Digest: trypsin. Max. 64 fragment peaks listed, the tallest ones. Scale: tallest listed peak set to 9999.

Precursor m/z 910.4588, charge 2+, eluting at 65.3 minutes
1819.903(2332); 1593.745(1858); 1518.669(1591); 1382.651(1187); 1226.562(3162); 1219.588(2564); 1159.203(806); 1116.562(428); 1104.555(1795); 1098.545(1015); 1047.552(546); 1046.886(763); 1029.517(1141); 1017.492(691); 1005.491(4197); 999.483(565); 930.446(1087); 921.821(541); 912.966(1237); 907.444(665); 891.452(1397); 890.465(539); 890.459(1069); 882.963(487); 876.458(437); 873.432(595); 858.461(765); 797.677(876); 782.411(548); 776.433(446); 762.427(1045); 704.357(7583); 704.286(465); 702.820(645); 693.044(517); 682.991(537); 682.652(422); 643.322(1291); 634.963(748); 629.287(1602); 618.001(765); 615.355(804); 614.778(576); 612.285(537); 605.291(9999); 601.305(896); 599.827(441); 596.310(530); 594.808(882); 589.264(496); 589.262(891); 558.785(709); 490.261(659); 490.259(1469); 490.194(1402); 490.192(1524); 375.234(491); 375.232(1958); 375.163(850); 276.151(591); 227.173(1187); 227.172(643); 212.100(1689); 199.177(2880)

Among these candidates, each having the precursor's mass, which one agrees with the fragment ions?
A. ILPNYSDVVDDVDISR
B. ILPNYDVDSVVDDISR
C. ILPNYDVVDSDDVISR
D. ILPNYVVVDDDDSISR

Candidate B. Per candidate, the matched b and y ions number 8 for A, 14 for B, 10 for C and 5 for D.

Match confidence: very high, 99%
Peak identities: 199.177 is a2; 227.173 is b2; 375.234 is y3; 490.194 is int PNYD; 490.261 is y4; 589.262 is int PNYDV; 605.291 is y5; 704.286 is int PNYDVD; 704.357 is y6; 873.432 is y8-NH3; 890.459 is y8; 930.446 is b8; 999.483 is b9-H2O; 1005.491 is y9; 1017.492 is b9; 1098.545 is b10-H2O; 1104.555 is y10; 1116.562 is b10; 1219.588 is y11; 1382.651 is y12; 1593.745 is y14; 1819.903 is precursor